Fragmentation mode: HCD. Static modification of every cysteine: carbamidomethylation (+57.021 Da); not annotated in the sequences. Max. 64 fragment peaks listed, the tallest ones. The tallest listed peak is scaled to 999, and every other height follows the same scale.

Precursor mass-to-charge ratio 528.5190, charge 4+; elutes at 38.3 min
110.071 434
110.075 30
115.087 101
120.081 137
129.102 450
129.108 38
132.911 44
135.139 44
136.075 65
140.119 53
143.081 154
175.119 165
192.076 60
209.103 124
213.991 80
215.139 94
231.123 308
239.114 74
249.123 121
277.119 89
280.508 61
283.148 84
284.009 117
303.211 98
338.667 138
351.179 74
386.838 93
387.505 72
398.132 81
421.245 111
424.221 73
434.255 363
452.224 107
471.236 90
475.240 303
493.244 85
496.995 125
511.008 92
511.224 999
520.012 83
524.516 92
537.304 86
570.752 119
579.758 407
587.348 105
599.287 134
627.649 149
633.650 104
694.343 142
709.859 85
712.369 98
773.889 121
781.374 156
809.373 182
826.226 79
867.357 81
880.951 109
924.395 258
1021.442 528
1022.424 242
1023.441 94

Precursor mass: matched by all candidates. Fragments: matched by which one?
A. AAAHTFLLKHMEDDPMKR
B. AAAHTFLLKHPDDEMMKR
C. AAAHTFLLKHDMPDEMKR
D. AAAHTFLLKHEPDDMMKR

(B)

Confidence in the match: 99%
What each peak is: 110.071 imm(H); 115.087 a2; 120.081 imm(F); 143.081 b2; 175.119 y1; 209.103 int AH; 239.114 int HT; 249.123 int TF; 283.148 y4^2; 303.211 y2; 338.667 y5-18^2; 351.179 b4; 386.838 y9^3; 434.255 y3; 452.224 b5; 475.240 y15^4; 511.224 y8^2; 537.304 b10-17^2; 570.752 y9-18^2; 579.758 y9^2; 599.287 b6; 694.343 y5; 712.369 b7; 773.889 b14^2; 809.373 y6; 880.951 y14^2; 924.395 y7; 1021.442 y8